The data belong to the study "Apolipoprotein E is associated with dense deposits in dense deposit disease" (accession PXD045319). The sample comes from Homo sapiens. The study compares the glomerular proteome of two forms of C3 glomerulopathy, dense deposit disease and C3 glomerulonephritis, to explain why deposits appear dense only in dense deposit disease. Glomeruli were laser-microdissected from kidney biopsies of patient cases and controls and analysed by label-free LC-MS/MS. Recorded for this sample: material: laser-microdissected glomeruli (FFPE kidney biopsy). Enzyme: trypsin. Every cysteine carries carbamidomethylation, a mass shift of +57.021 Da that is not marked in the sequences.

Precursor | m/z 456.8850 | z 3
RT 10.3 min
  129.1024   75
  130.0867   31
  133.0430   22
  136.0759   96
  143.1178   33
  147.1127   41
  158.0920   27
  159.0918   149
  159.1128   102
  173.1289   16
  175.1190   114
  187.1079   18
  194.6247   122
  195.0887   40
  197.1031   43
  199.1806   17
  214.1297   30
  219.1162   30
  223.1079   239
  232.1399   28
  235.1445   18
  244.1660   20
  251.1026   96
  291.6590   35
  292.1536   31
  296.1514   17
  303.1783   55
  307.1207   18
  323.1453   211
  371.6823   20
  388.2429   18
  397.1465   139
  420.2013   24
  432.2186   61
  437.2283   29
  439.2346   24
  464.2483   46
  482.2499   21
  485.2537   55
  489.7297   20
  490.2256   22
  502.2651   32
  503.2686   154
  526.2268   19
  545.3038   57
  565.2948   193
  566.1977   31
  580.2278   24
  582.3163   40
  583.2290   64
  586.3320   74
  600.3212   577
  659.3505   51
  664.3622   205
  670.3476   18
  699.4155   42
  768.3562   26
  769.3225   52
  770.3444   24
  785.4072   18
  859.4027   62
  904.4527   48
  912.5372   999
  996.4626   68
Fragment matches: 175.12 is y_1 +R, 388.24 is y_3 +GR, 194.62 is y_3²⁺, 503.27 is y_4 +N[Deamidated], 600.32 is y_5 +P, 859.40 is y_8 +GSD, 996.46 is y_9 +H, 187.11 is b_2 +SV, 769.32 is b_7, 158.09 is y_1-NH3, 292.15 is y_5-NH3²⁺, 489.73 is y_9-H2O²⁺, 490.23 is y_9-NH3²⁺, 159.11 is a_2, 397.15 is int(HGSD), 159.09 is imm. W
Top candidate: SVWHGSDPN[Deamidated]GRR (90%) or SVWHGSDPNGR[Deamidated]R (10%)
Mods: deamidation on N9; Chemical formula: C57H85N21O19; Monoisotopic mass: 1367.6331 Da; Bonds covered: 7 of 11; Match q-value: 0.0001; Source protein: Collagen alpha-1(XVIII) chain (COL18A1, P39060); Organism: Homo sapiens; Observed mass: 1367.633 Da; Order taken from the database: S1-V2, G5-D7, G10-R11